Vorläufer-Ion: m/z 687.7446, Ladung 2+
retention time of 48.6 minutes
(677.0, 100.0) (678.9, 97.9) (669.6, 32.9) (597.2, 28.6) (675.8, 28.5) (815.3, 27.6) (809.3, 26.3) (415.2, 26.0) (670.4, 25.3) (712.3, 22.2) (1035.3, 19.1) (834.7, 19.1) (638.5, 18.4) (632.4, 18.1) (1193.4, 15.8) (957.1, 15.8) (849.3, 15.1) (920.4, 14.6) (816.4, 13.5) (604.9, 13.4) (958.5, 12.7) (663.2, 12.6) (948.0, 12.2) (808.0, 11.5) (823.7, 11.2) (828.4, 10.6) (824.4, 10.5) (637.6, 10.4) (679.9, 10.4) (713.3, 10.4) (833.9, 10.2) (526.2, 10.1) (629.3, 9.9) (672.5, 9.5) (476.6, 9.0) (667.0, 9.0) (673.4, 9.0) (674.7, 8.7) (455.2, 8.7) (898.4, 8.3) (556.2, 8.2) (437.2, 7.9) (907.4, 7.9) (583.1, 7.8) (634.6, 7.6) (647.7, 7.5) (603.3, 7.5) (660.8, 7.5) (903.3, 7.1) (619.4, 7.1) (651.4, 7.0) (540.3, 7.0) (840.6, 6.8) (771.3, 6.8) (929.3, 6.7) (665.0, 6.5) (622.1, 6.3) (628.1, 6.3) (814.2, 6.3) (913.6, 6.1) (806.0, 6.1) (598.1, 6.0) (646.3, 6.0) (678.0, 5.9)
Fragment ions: 455.2: y4, 526.2: y5, 712.3: y6, 929.3: y8, 663.2: b6, 849.3: b7, 920.4: b8, 1035.3: b9, 1193.4: b11, 437.2: y4-H2O, 646.3: b6-NH3, 903.3: b8-NH3, 678.9: precursor-H2O^2, 713.3: y6 13C
Sequences that fit:
- NNGC(cam)GC(cam)WAN(deam)GTY (confident, 99%)
Mods: carbamidomethylation on C4, carbamidomethylation on C6 and deamidation on N9; Calculated mass: 1373.4765 Da; Matched intensity: 27%; Backbone bonds with an ion: 6 of 11; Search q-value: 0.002; Protein match: IgGFc-binding protein (FCGBP, Q9Y6R7); Species: Homo sapiens; Neutral mass: 1373.475 Da; Residues the ladder does not order: N1-C4, G5-C6, G10-T11

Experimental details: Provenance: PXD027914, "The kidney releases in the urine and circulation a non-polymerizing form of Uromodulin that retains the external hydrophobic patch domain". Species: Homo sapiens. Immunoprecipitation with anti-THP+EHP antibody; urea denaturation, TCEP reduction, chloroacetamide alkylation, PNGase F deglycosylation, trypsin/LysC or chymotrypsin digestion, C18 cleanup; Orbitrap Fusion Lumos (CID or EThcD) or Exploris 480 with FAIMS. Conditions of this sample: method: Orbitrap Fusion Lumos, chymotrypsin digest, CID. Proteolytic enzyme: chymotrypsin. Acquired with CID fragmentation. Fragments were measured at unit resolution, so match them within 0.5 m/z.